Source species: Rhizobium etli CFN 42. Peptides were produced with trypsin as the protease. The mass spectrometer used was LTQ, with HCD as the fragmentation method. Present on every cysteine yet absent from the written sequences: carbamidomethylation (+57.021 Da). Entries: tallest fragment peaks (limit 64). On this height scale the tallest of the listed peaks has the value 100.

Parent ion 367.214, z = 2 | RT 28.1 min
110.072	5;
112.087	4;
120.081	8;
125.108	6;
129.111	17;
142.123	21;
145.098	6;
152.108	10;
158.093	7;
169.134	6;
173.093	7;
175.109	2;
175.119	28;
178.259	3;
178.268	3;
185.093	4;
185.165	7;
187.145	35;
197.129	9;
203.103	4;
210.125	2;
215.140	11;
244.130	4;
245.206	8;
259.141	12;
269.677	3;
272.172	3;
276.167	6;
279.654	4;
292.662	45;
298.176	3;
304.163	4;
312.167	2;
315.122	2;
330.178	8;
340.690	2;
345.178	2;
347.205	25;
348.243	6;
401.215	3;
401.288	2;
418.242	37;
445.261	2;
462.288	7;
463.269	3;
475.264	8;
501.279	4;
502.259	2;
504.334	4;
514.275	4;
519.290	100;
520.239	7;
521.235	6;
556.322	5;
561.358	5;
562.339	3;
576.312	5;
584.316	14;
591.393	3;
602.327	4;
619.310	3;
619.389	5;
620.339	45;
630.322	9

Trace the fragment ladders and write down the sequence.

Precursor m/z 367.214, charge 2+, neutral mass 732.413 Da.

y ions, from the C-terminus, starting at water plus a proton (19.018):
y1 175.119: +156.101 = R
y2 276.167: +101.048 = T
y3 347.205: +71.038 = A
y4 418.242: +71.037 = A
y5 519.290: +101.048 = T
y6 620.339: +101.049 = T
Gap between the last y ion and the whole peptide (MH+): 113.08 = L/I

This spectrum was matched to LTTAATR, which has a computed mass of 732.413 Da. These steps cannot tell L from I.

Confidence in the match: 99%
Matched peaks: 175.119 y1 | 276.167 y2 | 347.205 y3 | 418.242 y4 | 519.290 y5 | 620.339 y6 | 215.140 b2 | 158.093 y1-NH3 | 259.141 y2-NH3 | 330.178 y3-NH3 | 401.215 y4-NH3 | 501.279 y5-H2O | 502.259 y5-NH3 | 602.327 y6-H2O | 197.129 b2-H2O | 298.176 b3-H2O | 187.145 a2 | 145.098 int(TA-CO) | 173.093 int(TA) | 175.109 int(TT-CO) | 185.093 int(TT-H2O) | 203.103 int(TT) | 244.130 int(TAA) | 345.178 int(TTAA) | 112.087 immonium R-NH3